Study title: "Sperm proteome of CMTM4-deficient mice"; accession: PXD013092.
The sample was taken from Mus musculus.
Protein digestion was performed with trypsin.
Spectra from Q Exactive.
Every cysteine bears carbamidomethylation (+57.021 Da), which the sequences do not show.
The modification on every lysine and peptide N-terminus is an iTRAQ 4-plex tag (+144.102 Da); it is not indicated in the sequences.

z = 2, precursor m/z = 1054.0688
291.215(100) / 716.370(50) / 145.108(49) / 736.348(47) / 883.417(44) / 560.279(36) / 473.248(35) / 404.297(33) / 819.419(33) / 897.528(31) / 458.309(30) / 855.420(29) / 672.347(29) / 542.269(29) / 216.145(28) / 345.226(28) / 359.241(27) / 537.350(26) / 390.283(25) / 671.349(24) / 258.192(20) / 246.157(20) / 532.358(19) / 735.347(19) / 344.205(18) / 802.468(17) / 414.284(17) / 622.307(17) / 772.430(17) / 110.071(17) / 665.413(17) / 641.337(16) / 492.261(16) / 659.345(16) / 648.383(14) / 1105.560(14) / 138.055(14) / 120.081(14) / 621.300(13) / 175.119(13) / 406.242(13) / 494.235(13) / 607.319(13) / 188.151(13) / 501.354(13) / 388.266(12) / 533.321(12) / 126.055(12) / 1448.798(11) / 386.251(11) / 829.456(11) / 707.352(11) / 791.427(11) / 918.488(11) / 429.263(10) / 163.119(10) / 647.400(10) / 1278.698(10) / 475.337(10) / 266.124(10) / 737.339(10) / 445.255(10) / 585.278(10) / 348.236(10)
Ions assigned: 291.215 y1 +K | 390.283 y2 +V | 537.350 y3 +F | 665.413 y4 +Q | 802.468 y5 +H | 1278.698 y9 | 1448.798 y11 +GI | 216.145 b1 +A | 344.205 b2 +Q | 473.248 b3 +E | 560.279 b4 +S | 659.345 b5 +V | 716.370 b6 +G | 829.456 b7 +I | 1105.560 b9 +FE | 647.400 y4-H2O | 648.383 y4-NH3 | 542.269 b4-H2O | 641.337 b5-H2O | 188.151 a1 | 445.255 a3 | 110.071 imm H | 120.081 imm F | 145.108 tag ion
What it could be: {"AQESVGIFEVTHQFVK": "99%"}
Mods: only the fixed ones | Formula: C91[13C]6H151N23[15N]2O27 | Theoretical neutral mass: 2106.1353 Da | Intensity explained: 44% | Backbone bonds with an ion: 13 of 15 | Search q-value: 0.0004